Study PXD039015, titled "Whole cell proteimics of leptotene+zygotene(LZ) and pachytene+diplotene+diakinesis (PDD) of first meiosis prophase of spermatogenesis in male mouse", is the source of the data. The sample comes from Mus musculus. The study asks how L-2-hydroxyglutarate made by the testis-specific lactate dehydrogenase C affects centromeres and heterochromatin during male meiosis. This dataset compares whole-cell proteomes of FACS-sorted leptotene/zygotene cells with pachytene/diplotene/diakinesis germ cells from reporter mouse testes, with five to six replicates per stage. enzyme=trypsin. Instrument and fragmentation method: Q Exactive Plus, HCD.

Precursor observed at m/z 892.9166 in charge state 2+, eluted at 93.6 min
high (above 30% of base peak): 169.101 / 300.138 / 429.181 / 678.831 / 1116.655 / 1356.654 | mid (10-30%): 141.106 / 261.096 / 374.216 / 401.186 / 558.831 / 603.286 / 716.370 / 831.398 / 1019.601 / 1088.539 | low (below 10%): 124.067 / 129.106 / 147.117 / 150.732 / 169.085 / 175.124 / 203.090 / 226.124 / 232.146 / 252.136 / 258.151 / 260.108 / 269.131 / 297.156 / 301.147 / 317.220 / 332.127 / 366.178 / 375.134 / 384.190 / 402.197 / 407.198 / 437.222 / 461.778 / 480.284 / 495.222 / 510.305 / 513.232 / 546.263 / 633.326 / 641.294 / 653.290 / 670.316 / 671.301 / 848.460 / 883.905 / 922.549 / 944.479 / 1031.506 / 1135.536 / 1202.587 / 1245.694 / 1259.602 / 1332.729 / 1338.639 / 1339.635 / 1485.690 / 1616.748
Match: PAMEPGNGSLDLGGDAAGR 0.90
Mass error: +1.5 ppm; Bond coverage: 13 of 18; Precursor neutral mass: 1783.819 Da
Fragment assignments:
- 300.138: b3
- 332.127: internal AME
- 374.216: y4
- 401.186: a4
- 407.198: y9-H2O++
- 429.181: b4
- 546.263: y6
- 603.286: y7
- 670.316: y15-NH3++
- 678.831: y15++
- 716.370: y8
- 831.398: y9
- 883.905: prec-H2O++
- 944.479: y10
- 1031.506: y11
- 1088.539: y12
- 1202.587: y13
- 1259.602: y14
- 1338.639: y15-H2O
- 1339.635: y15-NH3
- 1356.654: y15
- 1485.690: y16
- 1616.748: y17